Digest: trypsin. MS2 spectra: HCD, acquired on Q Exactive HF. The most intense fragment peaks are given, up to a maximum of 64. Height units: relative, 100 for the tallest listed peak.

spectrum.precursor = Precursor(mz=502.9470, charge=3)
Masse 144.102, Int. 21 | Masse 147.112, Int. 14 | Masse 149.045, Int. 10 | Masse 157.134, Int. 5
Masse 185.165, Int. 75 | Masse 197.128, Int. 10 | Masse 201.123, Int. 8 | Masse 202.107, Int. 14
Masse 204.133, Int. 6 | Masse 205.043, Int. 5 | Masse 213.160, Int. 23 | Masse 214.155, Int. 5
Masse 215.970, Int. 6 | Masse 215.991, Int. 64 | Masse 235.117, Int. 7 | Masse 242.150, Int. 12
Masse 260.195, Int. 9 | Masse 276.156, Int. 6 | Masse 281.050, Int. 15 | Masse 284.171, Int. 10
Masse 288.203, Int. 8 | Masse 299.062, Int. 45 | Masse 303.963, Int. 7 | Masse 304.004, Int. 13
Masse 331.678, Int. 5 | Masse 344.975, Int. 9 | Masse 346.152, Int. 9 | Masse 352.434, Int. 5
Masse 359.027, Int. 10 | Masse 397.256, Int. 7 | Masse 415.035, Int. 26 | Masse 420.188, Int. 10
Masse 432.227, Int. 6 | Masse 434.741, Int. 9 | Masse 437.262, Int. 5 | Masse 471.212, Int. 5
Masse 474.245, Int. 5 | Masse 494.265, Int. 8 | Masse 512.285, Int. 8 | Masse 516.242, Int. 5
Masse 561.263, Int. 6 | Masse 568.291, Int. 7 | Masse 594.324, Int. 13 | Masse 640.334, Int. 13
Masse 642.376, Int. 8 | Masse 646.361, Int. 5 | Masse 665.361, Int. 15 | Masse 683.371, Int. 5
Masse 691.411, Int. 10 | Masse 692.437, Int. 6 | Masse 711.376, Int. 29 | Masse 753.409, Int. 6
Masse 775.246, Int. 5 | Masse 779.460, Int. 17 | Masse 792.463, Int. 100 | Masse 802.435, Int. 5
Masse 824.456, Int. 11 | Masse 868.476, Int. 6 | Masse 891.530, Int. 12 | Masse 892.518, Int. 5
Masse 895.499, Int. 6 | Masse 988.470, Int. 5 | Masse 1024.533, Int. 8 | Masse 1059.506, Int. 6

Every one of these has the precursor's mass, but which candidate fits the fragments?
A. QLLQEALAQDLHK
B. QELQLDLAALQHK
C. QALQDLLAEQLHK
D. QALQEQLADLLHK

Answer A: QLLQEALAQDLHK. How many b and y ions match? 11 for A, 3 for B, 3 for C and 3 for D.

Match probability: 99%
Peak identities:
- y(1), 147.112
- a(2), 214.155
- b(2), 242.150
- y(2), 284.171
- y(3), 397.256
- y(4)-H2O, 494.265
- y(4), 512.285
- y(10)-NH3++, 568.291
- b(5)-H2O, 594.324
- y(5), 640.334
- b(6)-H2O, 665.361
- b(6), 683.371
- y(6), 711.376
- y(7), 824.456
- y(8), 895.499
- y(9), 1024.533